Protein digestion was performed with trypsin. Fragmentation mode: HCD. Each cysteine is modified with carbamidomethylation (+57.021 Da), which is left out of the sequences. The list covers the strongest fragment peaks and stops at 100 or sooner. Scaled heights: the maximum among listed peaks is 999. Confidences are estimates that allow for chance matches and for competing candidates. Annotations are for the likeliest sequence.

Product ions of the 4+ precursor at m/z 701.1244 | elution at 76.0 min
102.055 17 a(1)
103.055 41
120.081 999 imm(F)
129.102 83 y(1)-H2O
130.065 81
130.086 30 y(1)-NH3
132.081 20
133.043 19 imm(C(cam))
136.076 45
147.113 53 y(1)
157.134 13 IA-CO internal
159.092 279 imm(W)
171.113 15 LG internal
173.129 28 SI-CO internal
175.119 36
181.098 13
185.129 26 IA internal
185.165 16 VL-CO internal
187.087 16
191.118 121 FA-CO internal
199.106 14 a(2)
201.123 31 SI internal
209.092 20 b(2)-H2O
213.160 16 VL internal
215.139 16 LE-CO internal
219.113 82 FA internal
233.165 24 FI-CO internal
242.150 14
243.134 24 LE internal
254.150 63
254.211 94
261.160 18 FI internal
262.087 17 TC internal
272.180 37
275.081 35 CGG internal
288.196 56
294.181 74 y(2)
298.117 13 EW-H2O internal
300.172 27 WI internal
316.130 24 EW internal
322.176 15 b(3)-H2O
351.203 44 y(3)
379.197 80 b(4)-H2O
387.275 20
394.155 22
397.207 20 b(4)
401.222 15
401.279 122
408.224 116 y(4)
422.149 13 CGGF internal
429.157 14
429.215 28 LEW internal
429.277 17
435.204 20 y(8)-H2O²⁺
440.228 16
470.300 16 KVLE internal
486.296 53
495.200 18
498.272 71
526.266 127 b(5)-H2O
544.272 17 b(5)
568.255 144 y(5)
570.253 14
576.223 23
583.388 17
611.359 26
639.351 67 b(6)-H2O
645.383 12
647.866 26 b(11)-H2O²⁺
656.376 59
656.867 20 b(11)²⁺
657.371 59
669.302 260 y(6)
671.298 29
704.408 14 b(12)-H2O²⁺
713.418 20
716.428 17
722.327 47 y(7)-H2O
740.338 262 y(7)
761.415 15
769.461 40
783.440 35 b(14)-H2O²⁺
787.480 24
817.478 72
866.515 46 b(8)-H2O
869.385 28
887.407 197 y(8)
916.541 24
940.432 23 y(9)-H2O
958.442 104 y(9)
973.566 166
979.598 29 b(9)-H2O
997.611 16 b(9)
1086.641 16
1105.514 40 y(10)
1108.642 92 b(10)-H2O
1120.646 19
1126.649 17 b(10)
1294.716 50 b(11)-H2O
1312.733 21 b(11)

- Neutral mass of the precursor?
  Evaluating 4 × (m/z − 1.00728) gives 2800.468 Da.

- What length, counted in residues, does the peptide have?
  Residue count: 25.

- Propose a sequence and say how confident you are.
  EPLGFIKVLEWIASIFAFATCGGFK
Estimated confidence: 0.99
Alternative assignments: none in contention

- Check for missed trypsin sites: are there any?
  Count: 1. Location: after K7.